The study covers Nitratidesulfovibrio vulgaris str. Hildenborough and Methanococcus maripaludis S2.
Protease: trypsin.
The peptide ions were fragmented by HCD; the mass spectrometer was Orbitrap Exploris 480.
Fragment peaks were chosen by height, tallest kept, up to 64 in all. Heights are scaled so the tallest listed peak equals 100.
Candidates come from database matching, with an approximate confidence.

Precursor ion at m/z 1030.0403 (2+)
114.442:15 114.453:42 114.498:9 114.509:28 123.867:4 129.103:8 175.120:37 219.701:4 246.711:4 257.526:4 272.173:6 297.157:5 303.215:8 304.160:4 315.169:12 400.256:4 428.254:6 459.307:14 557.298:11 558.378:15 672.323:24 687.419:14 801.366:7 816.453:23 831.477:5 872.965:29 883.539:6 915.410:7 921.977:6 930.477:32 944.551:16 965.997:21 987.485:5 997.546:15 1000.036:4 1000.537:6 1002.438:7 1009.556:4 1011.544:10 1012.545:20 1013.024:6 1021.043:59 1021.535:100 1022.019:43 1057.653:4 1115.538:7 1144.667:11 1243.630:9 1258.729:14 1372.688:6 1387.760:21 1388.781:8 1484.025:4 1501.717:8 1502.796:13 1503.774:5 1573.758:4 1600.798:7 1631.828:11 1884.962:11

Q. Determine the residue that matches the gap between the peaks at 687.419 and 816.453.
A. It works out to 129.034, which fits glutamate (E) (residue mass 129.043).

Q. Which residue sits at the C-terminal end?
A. Arginine (R)

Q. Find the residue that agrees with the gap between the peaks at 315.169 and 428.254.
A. A gap of 113.085 fits leucine or isoleucine (L/I), residue mass 113.084.

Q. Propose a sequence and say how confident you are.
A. KADIEDENSLKEEVGVKR (very strong, 99%)

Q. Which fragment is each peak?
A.
175.120: y1
297.157: b3-H2O
303.215: y2
315.169: b3
400.256: a4
428.254: b4
459.307: y4
557.298: b5
558.378: y5
672.323: b6
687.419: y6
801.366: b7
816.453: y7
872.965: y15^2+
915.410: b8
921.977: y16-NH3^2+
930.477: y16^2+
944.551: y8
965.997: y17^2+
1002.438: b9
1021.043: p-H2O^2+
1021.535: p-NH3^2+
1057.653: y9
1115.538: b10
1144.667: y10
1243.630: b11
1258.729: y11
1372.688: b12
1387.760: y12
1501.717: b13
1502.796: y13
1600.798: b14
1631.828: y14
1884.962: b17

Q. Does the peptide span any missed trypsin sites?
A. 3, C-terminal to K1, K11 and K17.

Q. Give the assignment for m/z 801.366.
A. Ion: b7. m/z: 801.366. Corresponds to the first 7 residues (KADIEDE), charge 1+.